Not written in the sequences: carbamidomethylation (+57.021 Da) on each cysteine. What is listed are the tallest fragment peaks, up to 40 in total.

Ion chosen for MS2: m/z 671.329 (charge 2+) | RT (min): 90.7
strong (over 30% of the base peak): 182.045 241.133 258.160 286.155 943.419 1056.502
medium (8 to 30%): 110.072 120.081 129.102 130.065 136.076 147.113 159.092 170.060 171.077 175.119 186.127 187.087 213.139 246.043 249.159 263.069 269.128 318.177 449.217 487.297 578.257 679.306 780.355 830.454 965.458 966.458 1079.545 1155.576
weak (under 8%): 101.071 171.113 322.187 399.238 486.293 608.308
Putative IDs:
  WVIYTTEMNGK (0.99)
Formula: C61H92N14O18S; Monoisotopic mass: 1340.6435 Da; Matched intensity: 57%; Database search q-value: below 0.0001; Taxon: Mus musculus; Precursor neutral mass: 1340.643 Da
Fragment matches:
147.113 y1 +K
318.177 y3 +NG
449.217 y4 +M
578.257 y5 +E
679.306 y6 +T
780.355 y7 +T
943.419 y8 +Y
1056.502 y9 +I
1155.576 y10 +V
286.155 b2 +WV
399.238 b3 +I
129.102 y1-H2O
258.160 a2
136.076 imm Y
159.092 imm W

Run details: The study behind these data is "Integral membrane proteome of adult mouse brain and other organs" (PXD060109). In terms of species, the sample is from Mus musculus. Sample details: genotype: wild type; material: forebrain; extract: integral membrane fraction (carbonate-extracted); time: adult. Digestion protease: trypsin.